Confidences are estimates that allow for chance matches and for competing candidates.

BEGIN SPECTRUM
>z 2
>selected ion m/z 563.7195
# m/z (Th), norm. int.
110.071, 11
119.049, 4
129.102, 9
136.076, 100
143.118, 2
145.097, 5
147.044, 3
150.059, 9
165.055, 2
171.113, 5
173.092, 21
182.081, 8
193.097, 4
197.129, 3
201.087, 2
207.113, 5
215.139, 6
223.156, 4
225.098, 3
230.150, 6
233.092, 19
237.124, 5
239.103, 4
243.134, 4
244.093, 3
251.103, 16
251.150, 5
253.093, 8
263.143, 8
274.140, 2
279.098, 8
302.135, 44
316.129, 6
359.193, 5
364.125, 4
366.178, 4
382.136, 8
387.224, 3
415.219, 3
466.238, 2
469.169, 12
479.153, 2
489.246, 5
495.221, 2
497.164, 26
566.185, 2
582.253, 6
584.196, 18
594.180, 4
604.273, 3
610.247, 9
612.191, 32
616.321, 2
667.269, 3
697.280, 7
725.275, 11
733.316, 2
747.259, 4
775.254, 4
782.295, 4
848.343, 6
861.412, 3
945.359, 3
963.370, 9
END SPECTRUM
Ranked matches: {"YDDEDHIGY": 0.99}
PTMs: none | Chemical formula: C49H63N11O20 | Calculated mass: 1125.4251 Da | Precursor mass error: -0.6 ppm | Backbone bonds with an ion: 8 of 8 | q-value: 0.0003 | Protein: Ribosome biogenesis protein BOP1 homolog (Y48B6A.1, Q9U2A9) | Position in protein: 71-79 | Species: Caenorhabditis elegans | Order not fixed by the main ion series: none
Ion assignments: 110.07: H immonium, 136.08: Y immonium, 182.08: y1, 239.10: y2, 251.10: a2, 279.10: b2, 364.13: internal EDH-H2O, 366.18: internal DHI, 382.14: internal EDH, 489.25: y4, 495.22: internal EDHI, 497.16: internal DEDH, 604.27: y5, 733.32: y6, 747.26: a6, 775.25: b6, 848.34: y7, 945.36: b8, 963.37: y8

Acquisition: Sample origin: Caenorhabditis elegans. The sample: strain: syp-4::ha(ie29); gfp::cosa-1(meIs8); genotype: HA-tagged SYP-4, GFP-tagged COSA-1; material: meiotic nuclei from germline; time: young adult (48 hours after L1); medium: peptone-enriched nematode growth medium with E. coli OP50; treatment: bait: anti-HA antibody (SYP-4::HA); extract: anti-HA immunoprecipitation, in-gel digestion. The enzyme used for digestion was chymotrypsin.